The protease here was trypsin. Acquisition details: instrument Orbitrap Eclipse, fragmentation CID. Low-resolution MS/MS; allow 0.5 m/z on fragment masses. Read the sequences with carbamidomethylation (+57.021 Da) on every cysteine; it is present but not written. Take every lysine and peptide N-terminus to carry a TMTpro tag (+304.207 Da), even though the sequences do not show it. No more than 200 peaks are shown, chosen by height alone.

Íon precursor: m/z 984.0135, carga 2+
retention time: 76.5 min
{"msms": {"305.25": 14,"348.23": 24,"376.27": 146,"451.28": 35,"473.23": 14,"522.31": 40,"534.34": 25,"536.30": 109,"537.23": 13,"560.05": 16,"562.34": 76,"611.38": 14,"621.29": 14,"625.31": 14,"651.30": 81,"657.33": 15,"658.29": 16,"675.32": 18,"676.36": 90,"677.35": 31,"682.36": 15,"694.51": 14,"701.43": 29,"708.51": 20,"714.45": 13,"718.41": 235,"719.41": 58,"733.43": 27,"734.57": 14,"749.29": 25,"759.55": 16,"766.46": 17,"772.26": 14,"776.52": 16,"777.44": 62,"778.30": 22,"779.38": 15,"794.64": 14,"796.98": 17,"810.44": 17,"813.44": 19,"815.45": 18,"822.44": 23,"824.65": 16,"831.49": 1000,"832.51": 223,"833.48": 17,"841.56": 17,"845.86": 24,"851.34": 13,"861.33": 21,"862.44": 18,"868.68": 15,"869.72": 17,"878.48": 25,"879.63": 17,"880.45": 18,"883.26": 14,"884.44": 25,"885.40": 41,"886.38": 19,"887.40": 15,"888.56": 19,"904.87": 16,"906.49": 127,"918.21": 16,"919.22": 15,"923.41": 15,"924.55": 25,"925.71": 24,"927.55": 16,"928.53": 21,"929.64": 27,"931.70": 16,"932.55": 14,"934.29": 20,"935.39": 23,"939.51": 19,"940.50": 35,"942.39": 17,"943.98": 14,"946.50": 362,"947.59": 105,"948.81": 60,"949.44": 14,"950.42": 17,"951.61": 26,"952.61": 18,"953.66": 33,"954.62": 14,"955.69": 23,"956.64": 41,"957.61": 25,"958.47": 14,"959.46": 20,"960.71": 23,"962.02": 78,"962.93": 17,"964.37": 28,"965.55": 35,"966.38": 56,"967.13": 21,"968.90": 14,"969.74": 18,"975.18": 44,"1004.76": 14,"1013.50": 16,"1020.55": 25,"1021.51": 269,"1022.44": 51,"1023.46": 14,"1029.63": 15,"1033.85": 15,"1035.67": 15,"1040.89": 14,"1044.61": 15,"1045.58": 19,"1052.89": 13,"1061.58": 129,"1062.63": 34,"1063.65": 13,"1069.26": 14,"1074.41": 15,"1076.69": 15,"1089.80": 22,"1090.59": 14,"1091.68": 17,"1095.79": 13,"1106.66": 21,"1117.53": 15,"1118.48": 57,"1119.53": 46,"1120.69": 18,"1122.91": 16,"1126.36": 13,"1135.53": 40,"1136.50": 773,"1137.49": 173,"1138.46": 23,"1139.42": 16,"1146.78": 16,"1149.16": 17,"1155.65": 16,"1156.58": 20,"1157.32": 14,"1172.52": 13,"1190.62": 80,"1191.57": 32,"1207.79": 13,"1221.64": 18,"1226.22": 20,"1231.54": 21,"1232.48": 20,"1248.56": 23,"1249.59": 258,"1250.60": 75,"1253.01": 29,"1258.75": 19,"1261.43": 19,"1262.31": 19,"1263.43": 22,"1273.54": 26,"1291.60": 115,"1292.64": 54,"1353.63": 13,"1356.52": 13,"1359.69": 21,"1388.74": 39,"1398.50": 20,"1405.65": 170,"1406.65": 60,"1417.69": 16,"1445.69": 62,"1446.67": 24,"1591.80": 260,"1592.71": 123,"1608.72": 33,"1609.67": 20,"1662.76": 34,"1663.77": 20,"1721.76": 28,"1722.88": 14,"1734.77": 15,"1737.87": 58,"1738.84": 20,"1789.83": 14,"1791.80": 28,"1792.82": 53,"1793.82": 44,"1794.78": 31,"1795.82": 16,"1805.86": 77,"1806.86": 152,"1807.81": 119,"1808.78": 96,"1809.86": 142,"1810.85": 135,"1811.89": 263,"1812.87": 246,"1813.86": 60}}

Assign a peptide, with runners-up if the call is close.
AWNTEDDLPVYLAR
Conf.: 99%

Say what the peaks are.
a1 = 348.23, b1 = 376.27, y4 = 522.31, a2 = 534.34, b2 = 562.34, b3 = 676.36, b3 M+1 = 677.35, y6-NH3 = 701.43, y6 = 718.41, y6 M+1 = 719.41, b4 = 777.44, b4 M+1 = 778.30, y7 = 831.49, y7 M+1 = 832.51, a5 = 878.48, b5 = 906.49, y8-H2O = 928.53, y8 = 946.50, y8 M+1 = 947.59, b6 = 1021.51, b6 M+1 = 1022.44, y9 = 1061.58, y9 M+1 = 1062.63, b7-H2O = 1118.48, b7 = 1136.50, b7 M+1 = 1137.49, y10 = 1190.62, y10 M+1 = 1191.57, b8-H2O = 1231.54, b8 = 1249.59, b8 M+1 = 1250.60, y11-H2O = 1273.54, y11 = 1291.60, y11 M+1 = 1292.64, y12-NH3 = 1388.74, y12 = 1405.65, y12 M+1 = 1406.65, b10 = 1445.69, b10 M+1 = 1446.67, y13 = 1591.80, y13 M+1 = 1592.71, b11 = 1608.72, b11 M+1 = 1609.67, b12 = 1721.76, b12 M+1 = 1722.88, b13 = 1792.82, b13 M+1 = 1793.82

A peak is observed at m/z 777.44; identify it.
At m/z 777.44 the ion is b4, which denotes the first 4 residues (AWNT), charge 1+.

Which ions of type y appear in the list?
y4, y6, y7, y8, y9, y10, y11, y12 and y13.

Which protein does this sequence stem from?
Isoform LCRMP-1 of Dihydropyrimidinase-related protein 1 (CRMP1, Q14194-2), residues 7 to 20.